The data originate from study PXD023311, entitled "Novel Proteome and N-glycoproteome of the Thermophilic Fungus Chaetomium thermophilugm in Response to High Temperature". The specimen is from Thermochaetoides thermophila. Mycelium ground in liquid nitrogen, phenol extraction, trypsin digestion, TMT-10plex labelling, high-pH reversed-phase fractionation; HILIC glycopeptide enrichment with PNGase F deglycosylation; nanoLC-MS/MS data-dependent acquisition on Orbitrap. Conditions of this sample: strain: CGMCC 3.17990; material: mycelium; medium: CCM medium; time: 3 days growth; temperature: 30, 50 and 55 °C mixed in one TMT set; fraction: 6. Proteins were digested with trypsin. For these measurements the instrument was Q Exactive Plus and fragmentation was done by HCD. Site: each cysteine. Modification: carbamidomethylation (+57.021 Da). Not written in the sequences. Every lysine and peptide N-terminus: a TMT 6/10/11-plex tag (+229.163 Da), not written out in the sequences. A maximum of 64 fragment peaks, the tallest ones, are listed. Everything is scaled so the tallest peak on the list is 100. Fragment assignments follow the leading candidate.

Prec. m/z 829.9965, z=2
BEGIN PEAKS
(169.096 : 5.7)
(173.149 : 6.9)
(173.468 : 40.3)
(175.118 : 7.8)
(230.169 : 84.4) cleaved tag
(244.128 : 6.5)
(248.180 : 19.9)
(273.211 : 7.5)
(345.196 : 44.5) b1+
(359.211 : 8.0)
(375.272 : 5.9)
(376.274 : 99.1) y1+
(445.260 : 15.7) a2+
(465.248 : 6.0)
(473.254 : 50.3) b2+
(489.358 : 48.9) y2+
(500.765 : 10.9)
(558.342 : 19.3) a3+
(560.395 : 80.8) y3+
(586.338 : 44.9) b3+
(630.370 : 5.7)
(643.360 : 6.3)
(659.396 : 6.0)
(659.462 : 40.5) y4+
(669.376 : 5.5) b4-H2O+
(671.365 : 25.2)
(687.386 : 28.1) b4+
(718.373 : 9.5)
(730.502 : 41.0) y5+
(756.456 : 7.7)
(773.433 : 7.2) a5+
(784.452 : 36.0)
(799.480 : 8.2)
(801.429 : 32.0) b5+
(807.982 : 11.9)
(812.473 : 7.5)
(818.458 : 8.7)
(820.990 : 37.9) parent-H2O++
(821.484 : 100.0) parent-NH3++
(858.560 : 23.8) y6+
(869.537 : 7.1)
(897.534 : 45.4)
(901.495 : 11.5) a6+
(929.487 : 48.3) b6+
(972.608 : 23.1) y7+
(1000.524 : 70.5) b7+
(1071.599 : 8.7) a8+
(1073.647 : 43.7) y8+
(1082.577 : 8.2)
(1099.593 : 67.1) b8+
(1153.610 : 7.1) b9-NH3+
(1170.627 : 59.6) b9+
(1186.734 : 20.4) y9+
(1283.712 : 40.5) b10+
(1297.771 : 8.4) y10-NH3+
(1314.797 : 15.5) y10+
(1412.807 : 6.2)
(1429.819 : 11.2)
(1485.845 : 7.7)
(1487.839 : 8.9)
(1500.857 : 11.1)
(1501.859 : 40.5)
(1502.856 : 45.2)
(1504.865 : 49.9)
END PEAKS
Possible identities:
* DQLTNQAVAIK, confident, 99%
PTMs: only the fixed ones; Calculated monoisotopic mass: 1657.9769 Da; Explained intensity: 71%; Cleavages seen: 10 of 10; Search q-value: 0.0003; Protein: Mitogen-activated protein kinase (CTHT_0039110, G0S3W4); Protein positions: 39-49; Organism: Chaetomium thermophilum; Order taken from the database: none